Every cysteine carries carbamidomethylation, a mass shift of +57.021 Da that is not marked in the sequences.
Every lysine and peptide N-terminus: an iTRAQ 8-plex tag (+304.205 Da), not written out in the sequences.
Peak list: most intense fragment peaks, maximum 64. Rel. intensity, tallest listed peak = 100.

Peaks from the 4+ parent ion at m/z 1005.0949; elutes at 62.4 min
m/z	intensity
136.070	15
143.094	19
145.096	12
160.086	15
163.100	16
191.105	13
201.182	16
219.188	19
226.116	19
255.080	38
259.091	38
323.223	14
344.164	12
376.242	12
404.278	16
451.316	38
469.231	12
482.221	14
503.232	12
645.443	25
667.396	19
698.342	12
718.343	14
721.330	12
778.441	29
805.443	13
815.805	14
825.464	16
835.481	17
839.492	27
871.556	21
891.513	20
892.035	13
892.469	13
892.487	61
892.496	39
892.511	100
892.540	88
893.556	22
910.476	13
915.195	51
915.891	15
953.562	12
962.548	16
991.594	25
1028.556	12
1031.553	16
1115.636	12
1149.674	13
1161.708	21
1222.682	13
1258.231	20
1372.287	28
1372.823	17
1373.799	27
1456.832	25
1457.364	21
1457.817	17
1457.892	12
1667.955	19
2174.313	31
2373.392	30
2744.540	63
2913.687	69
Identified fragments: {"y_1": 451.316, "y_3": 667.396, "y_5": 892.511, "y_6": 991.594, "y_8": 1161.708, "b_1": 404.278, "b_11++": 778.441, "b_13++": 891.513, "b_19": 2373.392, "b_20++": 1222.682, "b_21++": 1258.231, "b_23++": 1372.287, "b_23+++": 915.195, "b_25": 2913.687}
Peptide: VVRPDWN(+0.98)GLNVLLLHAAQAAALDLGLVPQSEK - 0.70; or VVRPDWNGLN(+0.98)VLLLHAAQAAALDLGLVPQSEK - 0.10

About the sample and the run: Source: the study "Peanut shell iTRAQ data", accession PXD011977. Sample organism: Arachis hypogaea. The sample: run type: fraction series; material: shell; extract: high-pH reversed-phase peptide fraction; itraq channels: mixed treatment conditions. Proteolytic enzyme: trypsin. Spectrometer: TripleTOF 5600.